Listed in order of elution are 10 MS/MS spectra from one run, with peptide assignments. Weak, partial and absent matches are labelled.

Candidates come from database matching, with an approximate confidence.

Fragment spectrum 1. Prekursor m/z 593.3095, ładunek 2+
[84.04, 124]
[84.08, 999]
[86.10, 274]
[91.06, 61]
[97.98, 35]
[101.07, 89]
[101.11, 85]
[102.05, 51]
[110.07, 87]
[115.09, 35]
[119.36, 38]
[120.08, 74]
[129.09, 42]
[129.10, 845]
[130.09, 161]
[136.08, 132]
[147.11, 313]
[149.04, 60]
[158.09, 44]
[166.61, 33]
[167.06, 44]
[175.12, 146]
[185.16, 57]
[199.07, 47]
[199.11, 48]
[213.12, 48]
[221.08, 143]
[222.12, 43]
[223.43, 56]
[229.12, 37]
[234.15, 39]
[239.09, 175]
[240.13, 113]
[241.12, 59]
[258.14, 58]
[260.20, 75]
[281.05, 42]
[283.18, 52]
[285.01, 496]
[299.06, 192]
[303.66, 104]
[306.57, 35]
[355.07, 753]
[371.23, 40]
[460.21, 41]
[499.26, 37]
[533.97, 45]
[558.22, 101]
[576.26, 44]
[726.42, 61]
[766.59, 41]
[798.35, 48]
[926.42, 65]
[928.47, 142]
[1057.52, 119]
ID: KESDLN(-nh3)GAQIK
Estimated probability: 0.55
Other contenders: KESDLNGAQ(-nh3)IK (confidence 0.15)
Peak labels for the leading candidate: y(1) at 147.11, y(2) at 260.20, y(7) at 726.42, y(9) at 928.47, y(10) at 1057.52, b(2) at 258.14, b(4) at 460.21, b(8) at 798.35, b(9) at 926.42, y(1)-H2O at 129.10, y(1)-NH3 at 130.09, y(3)-NH3 at 371.23, b(2)-H2O at 240.13, b(2)-NH3 at 241.12, a(1) at 101.11, imm(E-H2O) at 84.04, imm(K-NH3) at 84.08, imm(L/I) at 86.10, imm(Q) at 101.07, imm(E) at 102.05

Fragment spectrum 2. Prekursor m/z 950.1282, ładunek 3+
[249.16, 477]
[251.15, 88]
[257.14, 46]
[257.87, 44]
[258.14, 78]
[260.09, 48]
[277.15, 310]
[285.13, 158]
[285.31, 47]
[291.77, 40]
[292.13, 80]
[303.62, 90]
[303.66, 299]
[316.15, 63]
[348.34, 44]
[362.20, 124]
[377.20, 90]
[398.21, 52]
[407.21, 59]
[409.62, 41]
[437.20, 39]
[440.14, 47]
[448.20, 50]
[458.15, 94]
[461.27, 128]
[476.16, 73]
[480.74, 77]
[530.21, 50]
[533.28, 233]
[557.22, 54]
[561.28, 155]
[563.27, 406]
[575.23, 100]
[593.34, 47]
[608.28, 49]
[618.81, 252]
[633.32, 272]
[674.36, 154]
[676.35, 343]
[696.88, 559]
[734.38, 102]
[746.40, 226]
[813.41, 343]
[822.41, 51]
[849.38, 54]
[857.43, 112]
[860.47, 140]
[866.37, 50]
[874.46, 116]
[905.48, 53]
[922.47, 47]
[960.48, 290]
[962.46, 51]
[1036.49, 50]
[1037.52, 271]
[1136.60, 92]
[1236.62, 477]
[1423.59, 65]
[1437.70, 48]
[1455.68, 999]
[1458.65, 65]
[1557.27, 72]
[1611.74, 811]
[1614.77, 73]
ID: unknown

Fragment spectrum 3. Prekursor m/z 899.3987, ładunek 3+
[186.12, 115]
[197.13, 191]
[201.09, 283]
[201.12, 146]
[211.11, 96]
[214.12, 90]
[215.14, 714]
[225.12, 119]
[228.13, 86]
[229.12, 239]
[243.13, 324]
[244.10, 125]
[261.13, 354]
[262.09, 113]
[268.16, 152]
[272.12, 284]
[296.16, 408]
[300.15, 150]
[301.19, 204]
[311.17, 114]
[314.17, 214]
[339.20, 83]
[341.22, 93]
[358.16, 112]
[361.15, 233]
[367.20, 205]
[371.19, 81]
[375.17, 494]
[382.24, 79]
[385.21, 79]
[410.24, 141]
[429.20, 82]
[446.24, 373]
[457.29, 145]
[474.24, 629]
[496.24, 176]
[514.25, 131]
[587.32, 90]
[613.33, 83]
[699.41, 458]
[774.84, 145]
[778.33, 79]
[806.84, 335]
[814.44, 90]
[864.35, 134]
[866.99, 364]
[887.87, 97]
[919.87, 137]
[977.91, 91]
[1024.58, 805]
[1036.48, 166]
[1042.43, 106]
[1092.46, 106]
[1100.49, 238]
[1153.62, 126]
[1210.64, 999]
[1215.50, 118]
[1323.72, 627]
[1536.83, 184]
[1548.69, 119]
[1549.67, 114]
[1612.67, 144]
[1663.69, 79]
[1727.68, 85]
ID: ELAAEVEVQDGPNEDGEM(diox)FM(ox)RPGK
Estimated probability: 0.85
Calculated monoisotopic mass: 2695.1742 Da; From protein: Cytochrome c1, heme protein, mitochondrial (CYC1, P08574); Position in protein: 147-170; Residues whose order the peaks leave open: E1-L2, V8-Q9, P12-E14, G16-M20, P22-K24
Peak labels: y(3) at 301.19, y(4) at 457.29, y(9) at 1100.49, y(10) at 1215.50, y(13)^2 at 778.33, y(14) at 1612.67, y(14)^2 at 806.84, y(15) at 1727.68, y(15)^2 at 864.35, y(17)^2 at 977.91, y(18)^2 at 1042.43, b(2) at 243.13, b(3) at 314.17, b(4) at 385.21, b(5) at 514.25, y(2)-H2O at 186.12, y(9)-CH4SO at 1036.48, y(14)-CH4SO^2 at 774.84, y(15)-CH4SO at 1663.69, y(16)-NH3^2 at 919.87, b(2)-H2O at 225.12, b(3)-H2O at 296.16, b(4)-H2O at 367.20, b(5)-H2O at 496.24, a(2) at 215.14, internal AAE at 272.12, internal AEV at 300.15, internal EVE at 358.16, internal AAEV at 371.19

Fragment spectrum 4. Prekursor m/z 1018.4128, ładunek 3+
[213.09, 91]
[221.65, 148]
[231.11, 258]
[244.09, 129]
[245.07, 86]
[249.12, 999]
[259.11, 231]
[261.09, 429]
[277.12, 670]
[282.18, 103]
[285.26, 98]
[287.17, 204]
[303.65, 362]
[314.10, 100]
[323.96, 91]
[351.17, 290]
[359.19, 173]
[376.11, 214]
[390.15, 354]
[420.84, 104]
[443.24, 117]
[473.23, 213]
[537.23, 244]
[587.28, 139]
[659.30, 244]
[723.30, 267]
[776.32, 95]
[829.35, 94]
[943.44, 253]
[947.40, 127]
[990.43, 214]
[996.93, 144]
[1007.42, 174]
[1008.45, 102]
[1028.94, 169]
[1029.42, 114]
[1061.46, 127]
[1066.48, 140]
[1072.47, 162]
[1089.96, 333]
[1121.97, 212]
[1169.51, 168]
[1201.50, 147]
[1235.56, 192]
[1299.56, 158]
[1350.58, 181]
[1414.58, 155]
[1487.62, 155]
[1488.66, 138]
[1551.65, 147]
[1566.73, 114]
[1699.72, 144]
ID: EFMEDSAGEGATEFHDYEGGGIGEGEGM(ox)K as its M+1 isotope
Estimated probability: 0.90
Calculated monoisotopic mass: 3051.2022 Da; From protein: Midasin (MDN1, Q9NU22); Position in protein: 4659-4687; Residues whose order the peaks leave open: E1-F2, M3-A7, G8-E9, G10-F14, Y17-I22, G23-E24, G25-E26, G27-K29
Peak labels: y(3) at 351.17, y(5) at 537.23, y(7) at 723.30, y(13) at 1299.56, y(14) at 1414.58, y(15) at 1551.65, y(15)^2 at 776.32, y(20)^2 at 1028.94, y(22)^2 at 1121.97, b(2) at 277.12, y(3)-CH4SO at 287.17, y(5)-CH4SO at 473.23, y(7)-CH4SO at 659.30, y(11)-CH4SO at 943.44, y(11)-NH3 at 990.43, y(14)-CH4SO at 1350.58, y(20)-CH4SO^2 at 996.93, y(22)-CH4SO^2 at 1089.96, b(2)-H2O at 259.11, b(3)-H2O at 390.15, a(2) at 249.12, internal GEG at 244.09

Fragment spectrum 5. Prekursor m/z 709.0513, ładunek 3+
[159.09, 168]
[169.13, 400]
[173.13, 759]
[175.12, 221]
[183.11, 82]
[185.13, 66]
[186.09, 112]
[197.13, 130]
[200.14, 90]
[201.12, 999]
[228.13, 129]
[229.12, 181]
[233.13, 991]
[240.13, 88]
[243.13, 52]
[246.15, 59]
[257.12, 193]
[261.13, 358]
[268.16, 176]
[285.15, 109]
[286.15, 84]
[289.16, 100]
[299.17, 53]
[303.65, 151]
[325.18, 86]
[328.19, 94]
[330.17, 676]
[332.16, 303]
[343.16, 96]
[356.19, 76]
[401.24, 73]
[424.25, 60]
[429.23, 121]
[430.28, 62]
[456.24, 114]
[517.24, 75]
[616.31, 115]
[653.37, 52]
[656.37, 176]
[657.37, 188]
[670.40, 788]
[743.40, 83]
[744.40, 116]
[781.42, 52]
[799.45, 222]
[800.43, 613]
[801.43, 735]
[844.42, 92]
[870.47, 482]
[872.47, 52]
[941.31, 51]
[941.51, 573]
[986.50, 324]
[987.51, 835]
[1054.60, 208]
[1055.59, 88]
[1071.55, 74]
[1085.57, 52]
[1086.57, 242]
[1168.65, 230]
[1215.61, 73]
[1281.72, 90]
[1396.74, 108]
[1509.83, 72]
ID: M(ox)IAGQVLDINLAAEPK(cam)VNR
Estimated probability: 0.70
Peak labels: y(1) at 175.12, y(2) at 289.16, y(5) at 670.40, y(6) at 799.45, y(7) at 870.47, y(8) at 941.51, y(9) at 1054.60, y(10) at 1168.65, y(11) at 1281.72, y(12) at 1396.74, y(13) at 1509.83, b(2) at 261.13, b(3) at 332.16, b(5) at 517.24, b(6) at 616.31, b(8) at 844.42, b(10) at 1071.55, y(5)-NH3 at 653.37, y(6)-H2O at 781.42, b(2)-CH4SO at 197.13, b(3)-CH4SO at 268.16, b(4)-CH4SO at 325.18, a(2) at 233.13, internal AGQ at 257.12, internal GQV at 285.15, internal NLA at 299.17, internal VLD at 328.19, internal DIN at 343.16, internal AGQV at 356.19, internal QVLD at 456.24

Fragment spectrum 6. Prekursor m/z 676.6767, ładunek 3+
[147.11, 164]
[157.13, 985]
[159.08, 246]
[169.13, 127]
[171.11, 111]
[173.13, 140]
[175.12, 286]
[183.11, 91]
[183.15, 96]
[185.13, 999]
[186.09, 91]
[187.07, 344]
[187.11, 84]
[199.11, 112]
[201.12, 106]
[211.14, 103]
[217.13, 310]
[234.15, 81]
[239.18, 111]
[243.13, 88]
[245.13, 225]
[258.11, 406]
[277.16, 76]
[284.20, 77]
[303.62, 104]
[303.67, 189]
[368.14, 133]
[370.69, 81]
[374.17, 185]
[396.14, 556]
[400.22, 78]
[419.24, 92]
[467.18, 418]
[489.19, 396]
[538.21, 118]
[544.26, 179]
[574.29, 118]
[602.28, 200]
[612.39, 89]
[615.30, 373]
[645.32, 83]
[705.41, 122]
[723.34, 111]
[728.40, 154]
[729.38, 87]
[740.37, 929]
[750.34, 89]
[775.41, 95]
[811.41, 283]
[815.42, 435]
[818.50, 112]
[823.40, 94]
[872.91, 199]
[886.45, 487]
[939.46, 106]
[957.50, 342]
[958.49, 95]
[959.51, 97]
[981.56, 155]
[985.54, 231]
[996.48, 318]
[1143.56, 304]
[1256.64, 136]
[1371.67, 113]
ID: ALVPFEDLFGQAPGGERD(-h2o)K
Estimated probability: 0.80
Other contenders: ALVPFEDLFGQAPGGE(-h2o)RDK (confidence 0.05)
From protein: Evolutionarily conserved signaling intermediate in Toll pathway, mitochondrial (ECSIT, Q9BQ95); Position in protein: 68-86
Peak labels for the leading candidate: y(1) at 147.11, y(3) at 400.22, y(7) at 740.37, y(7)^2 at 370.69, y(8) at 811.41, y(9) at 939.46, y(10) at 996.48, y(11) at 1143.56, y(12) at 1256.64, y(13) at 1371.67, y(16)^2 at 872.91, y(17)^3 at 615.30, b(2) at 185.13, b(3) at 284.20, y(7)-NH3 at 723.34, a(2) at 157.13, internal PFE at 374.17, internal PFED at 489.19, internal PFEDL at 602.28

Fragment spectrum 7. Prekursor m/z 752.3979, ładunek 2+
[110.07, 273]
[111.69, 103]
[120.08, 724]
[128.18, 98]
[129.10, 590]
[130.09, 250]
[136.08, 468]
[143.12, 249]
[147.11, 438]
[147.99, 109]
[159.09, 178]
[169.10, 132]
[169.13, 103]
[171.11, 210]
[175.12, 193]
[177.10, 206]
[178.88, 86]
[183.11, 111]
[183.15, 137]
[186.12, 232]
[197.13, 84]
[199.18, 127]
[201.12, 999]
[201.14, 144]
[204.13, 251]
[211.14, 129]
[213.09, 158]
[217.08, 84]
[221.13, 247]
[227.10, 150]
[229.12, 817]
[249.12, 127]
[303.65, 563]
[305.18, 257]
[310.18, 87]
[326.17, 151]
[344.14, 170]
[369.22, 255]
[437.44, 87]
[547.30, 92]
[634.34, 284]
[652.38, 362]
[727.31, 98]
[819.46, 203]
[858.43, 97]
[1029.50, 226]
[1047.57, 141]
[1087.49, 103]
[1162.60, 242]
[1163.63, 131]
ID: DLLDDLK(cam)SELTGK
Estimated probability: 0.75
Peak labels: y(1) at 147.11, y(2) at 204.13, y(3) at 305.18, y(5) at 547.30, y(6) at 634.34, y(7) at 819.46, y(9) at 1047.57, y(10) at 1162.60, b(2) at 229.12, y(1)-H2O at 129.10, y(1)-NH3 at 130.09, y(2)-H2O at 186.12, a(2) at 201.12, internal LDD at 344.14

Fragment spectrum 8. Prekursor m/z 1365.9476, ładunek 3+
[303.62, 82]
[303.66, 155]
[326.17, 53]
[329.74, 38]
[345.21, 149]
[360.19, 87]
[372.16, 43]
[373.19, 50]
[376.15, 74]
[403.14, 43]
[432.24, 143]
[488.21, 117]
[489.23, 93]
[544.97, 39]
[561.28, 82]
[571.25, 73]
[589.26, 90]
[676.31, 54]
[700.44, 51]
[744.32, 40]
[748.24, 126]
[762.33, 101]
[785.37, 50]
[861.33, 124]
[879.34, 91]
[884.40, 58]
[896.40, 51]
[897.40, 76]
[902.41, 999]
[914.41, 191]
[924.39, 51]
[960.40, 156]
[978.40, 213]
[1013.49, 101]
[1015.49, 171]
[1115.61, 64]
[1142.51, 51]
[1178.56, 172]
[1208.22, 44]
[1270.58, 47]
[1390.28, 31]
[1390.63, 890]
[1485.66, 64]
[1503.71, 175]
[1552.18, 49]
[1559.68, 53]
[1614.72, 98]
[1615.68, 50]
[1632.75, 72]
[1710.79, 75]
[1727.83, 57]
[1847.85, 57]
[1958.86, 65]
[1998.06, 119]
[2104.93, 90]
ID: SESGEEM(ox)LVPFQDTPVEVEQNTELPDYLPEDESPTK as its M+1 isotope
Estimated probability: 0.80
Other contenders: SESGEEM(ox)LVPFQ(deam)DTPVEVEQNTELPDYLPEDESPTK (confidence 0.05)
From protein: Armadillo repeat-containing protein 1 (ARMC1, Q9NVT9); Position in protein: 214-249
Peak labels for the leading candidate: y(3) at 345.21, y(4) at 432.24, y(5) at 561.28, y(6) at 676.31, y(8) at 902.41, y(9) at 1015.49, y(10) at 1178.56, y(12) at 1390.63, y(13) at 1503.71, y(14) at 1632.75, y(16) at 1847.85, y(18) at 2104.93, b(8) at 879.34, b(9) at 978.40, y(8)-H2O at 884.40, y(14)-H2O at 1614.72, y(17)-NH3 at 1958.86, b(7)-H2O at 748.24, b(8)-H2O at 861.33, b(9)-H2O at 960.40, internal PVE at 326.17, internal M(ox)LV at 360.19, internal PFQ at 373.19, internal ESGE at 403.14, internal PFQD at 488.21, internal LPDY at 489.23, internal PFQDT at 589.26

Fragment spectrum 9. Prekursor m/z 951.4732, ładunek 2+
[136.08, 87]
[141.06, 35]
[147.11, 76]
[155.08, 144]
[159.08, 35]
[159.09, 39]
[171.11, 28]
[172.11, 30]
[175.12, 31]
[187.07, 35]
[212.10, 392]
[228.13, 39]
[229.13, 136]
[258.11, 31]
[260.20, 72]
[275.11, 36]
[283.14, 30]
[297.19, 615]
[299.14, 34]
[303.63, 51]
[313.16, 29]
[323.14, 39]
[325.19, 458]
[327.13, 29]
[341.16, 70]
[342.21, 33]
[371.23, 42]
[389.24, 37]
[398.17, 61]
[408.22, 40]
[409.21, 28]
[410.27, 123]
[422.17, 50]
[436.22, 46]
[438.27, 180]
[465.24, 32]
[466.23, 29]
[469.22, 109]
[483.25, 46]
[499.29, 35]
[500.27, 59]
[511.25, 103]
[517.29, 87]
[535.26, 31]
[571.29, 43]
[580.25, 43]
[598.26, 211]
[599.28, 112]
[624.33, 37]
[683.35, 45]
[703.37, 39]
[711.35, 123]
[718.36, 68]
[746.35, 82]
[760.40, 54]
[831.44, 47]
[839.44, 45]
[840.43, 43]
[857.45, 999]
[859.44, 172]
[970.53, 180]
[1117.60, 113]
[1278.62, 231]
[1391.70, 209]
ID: none found

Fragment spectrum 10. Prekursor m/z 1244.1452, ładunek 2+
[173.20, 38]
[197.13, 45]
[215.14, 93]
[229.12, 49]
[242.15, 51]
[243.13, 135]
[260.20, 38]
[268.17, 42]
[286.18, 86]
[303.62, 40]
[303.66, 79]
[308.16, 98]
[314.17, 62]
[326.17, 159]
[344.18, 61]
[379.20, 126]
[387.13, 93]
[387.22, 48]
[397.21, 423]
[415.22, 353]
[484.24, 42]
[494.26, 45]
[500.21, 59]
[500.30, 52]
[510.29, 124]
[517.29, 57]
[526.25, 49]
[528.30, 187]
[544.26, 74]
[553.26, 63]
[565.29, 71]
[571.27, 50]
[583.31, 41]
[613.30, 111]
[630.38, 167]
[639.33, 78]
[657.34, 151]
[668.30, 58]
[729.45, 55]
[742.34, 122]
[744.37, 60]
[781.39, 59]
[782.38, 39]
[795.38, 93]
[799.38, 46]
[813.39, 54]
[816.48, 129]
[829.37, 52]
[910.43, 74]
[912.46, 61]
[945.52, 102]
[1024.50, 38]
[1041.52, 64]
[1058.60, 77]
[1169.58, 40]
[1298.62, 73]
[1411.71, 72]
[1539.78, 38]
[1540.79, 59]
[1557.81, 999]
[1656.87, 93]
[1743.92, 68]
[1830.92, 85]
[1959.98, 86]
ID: EITAIESSVPC(cam)Q(deam)LLESVLQELK
Estimated probability: 0.95
Calculated monoisotopic mass: 2486.2826 Da; From protein: Nuclear pore complex protein Nup155 (NUP155, O75694); Position in protein: 694-715; Residues whose order the peaks leave open: E1-I2, P10-L13, Q19-E20, L21-K22
Peak labels: y(2) at 260.20, y(4) at 517.29, y(5) at 630.38, y(6) at 729.45, y(7) at 816.48, y(8) at 945.52, y(9) at 1058.60, y(13) at 1557.81, y(14) at 1656.87, y(15) at 1743.92, y(16) at 1830.92, y(17) at 1959.98, b(2) at 243.13, b(3) at 344.18, b(4) at 415.22, b(5) at 528.30, b(6) at 657.34, b(7) at 744.37, y(13)-H2O at 1539.78, y(13)-NH3 at 1540.79, b(3)-H2O at 326.17, b(4)-H2O at 397.21, b(5)-H2O at 510.29, b(6)-H2O at 639.33, b(8)-H2O at 813.39, b(9)-H2O at 912.46, a(2) at 215.14, a(4) at 387.22, a(5) at 500.30, internal VP at 197.13, internal LQ at 242.15, internal ITA-H2O at 268.17, internal ITA at 286.18, internal AIE at 314.17, internal PC(cam)Q(deam) at 387.13, internal PC(cam)Q(deam)L at 500.21, internal PC(cam)Q(deam)LL at 613.30, internal PC(cam)Q(deam)LLE at 742.34

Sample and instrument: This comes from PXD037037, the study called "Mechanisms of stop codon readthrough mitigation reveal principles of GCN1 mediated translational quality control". Organisms in this study: Caenorhabditis elegans and Homo sapiens. Peptides were produced with trypsin as the protease. Precursors were fragmented using HCD; instrument: Q Exactive HF.